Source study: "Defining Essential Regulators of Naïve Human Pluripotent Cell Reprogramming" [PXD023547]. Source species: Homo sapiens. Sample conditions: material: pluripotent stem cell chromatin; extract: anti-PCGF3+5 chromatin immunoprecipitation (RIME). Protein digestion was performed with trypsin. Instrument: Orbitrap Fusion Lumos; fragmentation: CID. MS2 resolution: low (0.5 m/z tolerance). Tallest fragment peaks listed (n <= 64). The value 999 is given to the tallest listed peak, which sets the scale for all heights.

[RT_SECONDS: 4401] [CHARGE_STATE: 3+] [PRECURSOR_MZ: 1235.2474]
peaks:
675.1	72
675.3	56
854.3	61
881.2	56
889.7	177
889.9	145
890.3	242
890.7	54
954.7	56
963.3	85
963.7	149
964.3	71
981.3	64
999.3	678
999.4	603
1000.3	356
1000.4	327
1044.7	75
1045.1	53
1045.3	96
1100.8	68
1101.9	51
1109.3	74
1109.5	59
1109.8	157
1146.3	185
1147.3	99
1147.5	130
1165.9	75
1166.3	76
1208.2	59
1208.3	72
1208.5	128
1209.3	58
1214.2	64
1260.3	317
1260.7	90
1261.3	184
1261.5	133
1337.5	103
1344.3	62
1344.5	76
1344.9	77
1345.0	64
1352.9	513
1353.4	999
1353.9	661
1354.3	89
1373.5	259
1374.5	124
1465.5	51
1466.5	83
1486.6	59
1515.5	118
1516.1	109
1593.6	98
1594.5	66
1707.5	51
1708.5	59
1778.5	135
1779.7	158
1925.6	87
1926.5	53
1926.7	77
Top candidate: (tmtpro)-ADNNFNK(succ)EQQNAFYEILNM(ox)PNLNEEQR
Confidence: highly likely, 90%
Modifications: a TMTpro tag on the N-terminus, succinylation on K7 and oxidation on M19; Elemental formula: C152[13C]7H240N42[15N]2O56S; Calculated monoisotopic mass: 3702.7181 Da; Cleavages seen: 12 of 26; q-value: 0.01
Matched peaks: y_5 675.1; b_11(2+) 854.3; y_14(2+) or b_12(2+) 889.7; b_13(2+) or y_15(2+) 963.7; y_8-H2O 981.3; y_8 999.3; b_14(2+) 1045.3; b_15(2+) 1109.8; y_9 1146.3; y_9 13C 1147.3; b_16(2+) 1165.9; b_7 1208.5; b_7 13C 1209.3; y_10 1260.3; b_8 1337.5; b_19(2+) 1353.4; y_11 1373.5; y_11 13C 1374.5; b_9 1465.5; y_12 1486.6; b_22(2+) 1515.5; b_10 1593.6; b_10 13C 1594.5; b_11 1707.5; b_11 13C 1708.5; y_14 or b_12 1778.5; y_15 or b_13 1925.6